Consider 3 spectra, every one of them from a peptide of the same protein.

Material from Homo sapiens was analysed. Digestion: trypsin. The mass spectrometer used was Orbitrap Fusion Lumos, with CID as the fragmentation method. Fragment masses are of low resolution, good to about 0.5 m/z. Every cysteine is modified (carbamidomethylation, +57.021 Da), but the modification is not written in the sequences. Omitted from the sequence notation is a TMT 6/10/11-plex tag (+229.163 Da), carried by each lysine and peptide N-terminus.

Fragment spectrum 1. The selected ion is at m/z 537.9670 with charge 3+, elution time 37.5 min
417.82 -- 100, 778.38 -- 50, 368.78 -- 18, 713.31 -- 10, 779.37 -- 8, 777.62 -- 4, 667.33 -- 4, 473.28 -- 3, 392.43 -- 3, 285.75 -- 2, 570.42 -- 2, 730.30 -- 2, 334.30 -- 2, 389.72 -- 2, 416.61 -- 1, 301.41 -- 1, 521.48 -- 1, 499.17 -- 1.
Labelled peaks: 473.28 -> y(2); 285.75 -> y(3)^2+; 417.82 -> y(5)^2+; 778.38 -> b(6); 368.78 -> y(5)-H3PO4^2+; 779.37 -> b(6) iso1
Candidate: VSPPPAPS[+79.9663]PPK
Match confidence: 99%
Alternatives: none

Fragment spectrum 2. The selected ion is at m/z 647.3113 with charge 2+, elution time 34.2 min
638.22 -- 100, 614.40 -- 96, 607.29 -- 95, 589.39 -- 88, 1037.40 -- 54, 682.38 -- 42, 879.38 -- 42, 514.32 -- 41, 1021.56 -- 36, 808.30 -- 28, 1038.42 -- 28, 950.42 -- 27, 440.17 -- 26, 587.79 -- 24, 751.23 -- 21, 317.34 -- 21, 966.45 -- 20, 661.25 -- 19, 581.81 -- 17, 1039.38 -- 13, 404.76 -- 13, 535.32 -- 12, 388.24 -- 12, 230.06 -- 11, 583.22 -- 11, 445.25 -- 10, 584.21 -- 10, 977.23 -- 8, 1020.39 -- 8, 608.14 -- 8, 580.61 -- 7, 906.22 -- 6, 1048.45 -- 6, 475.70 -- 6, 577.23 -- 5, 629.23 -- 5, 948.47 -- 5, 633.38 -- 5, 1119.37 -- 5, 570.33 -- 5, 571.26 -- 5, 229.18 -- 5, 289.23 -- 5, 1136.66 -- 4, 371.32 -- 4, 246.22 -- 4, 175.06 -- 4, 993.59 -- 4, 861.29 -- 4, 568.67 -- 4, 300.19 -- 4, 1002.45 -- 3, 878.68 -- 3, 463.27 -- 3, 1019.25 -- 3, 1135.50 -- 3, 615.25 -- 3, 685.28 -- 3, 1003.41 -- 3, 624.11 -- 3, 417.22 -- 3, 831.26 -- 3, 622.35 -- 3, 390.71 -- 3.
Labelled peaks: 175.06 -> y(1); 246.22 -> y(2); 388.24 -> y(4); 535.32 -> y(5); 682.38 -> y(6); 445.25 -> b(2); 1048.45 -> b(7); 229.18 -> y(2)-NH3; 300.19 -> y(3)-NH3; 371.32 -> y(4)-NH3; 514.32 -> b(3)-H3PO4; 661.25 -> b(4)-H3PO4; 808.30 -> b(5)-H3PO4; 950.42 -> b(7)-H3PO4; 1021.56 -> b(8)-H3PO4; 289.23 -> a(1); 417.22 -> a(2); 317.34 -> y(3) or b(1); 879.38 -> y(8)-H3PO4 or b(6)-H3PO4; 638.22 -> precursor-H2O^2+
Candidate: SQS[+79.9663]FFAAAR
Match confidence: 95%
Alternatives: S[+79.9663]QSFFAAAR - 5%

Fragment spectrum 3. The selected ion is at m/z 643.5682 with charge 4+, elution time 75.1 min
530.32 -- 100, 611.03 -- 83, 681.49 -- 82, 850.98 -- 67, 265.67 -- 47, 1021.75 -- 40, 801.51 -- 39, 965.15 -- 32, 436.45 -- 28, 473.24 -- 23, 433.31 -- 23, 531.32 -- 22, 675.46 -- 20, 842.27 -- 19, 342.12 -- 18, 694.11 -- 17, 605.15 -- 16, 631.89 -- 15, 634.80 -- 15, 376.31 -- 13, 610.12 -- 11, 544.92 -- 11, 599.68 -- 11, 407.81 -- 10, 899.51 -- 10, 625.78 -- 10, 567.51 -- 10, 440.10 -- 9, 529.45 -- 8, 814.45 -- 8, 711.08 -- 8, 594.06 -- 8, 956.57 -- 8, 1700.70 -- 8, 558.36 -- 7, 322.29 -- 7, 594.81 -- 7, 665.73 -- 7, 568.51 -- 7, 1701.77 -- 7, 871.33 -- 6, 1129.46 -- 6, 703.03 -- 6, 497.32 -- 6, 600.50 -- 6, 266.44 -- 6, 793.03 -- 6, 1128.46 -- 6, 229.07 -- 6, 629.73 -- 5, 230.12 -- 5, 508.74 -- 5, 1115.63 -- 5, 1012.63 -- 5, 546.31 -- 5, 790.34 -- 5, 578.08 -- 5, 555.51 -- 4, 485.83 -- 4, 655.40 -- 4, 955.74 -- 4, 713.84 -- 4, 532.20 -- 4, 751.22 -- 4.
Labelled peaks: 376.31 -> y(1); 433.31 -> y(2); 530.32 -> y(3); 265.67 -> y(3)^2+; 322.29 -> y(4)^2+; 871.33 -> y(6); 436.45 -> y(6)^2+; 485.83 -> y(7)^2+; 567.51 -> y(8)^2+; 631.89 -> y(9)^2+; 675.46 -> y(10)^2+; 694.11 -> b(4); 751.22 -> b(5); 655.40 -> b(10)^2+; 801.51 -> b(12)^2+; 1700.70 -> b(13); 850.98 -> b(13)^2+; 899.51 -> b(14)^2+; 965.15 -> b(15)^2+; 1021.75 -> b(16)^2+; 1115.63 -> y(8)-H2O; 711.08 -> b(11)-H2O^2+; 1012.63 -> b(16)-H2O^2+; 842.27 -> b(13)-H2O^2+ or b(13)-NH3^2+; 531.32 -> y(3) iso1; 1701.77 -> b(13) iso1
Candidate: SS[+79.9663]PLGQNDNSEYVPMLPGK
Match confidence: 95%
Alternatives: none

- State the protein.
  Insulin receptor substrate 4 (IRS4, O14654).

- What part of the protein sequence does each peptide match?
  VSPPPAPSPPK (750-760), SSPLGQNDNSEYVPMLPGK (817-835), SQSFFAAAR (1089-1097).

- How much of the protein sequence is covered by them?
  covered=39; length=1257 residues; coverage=3%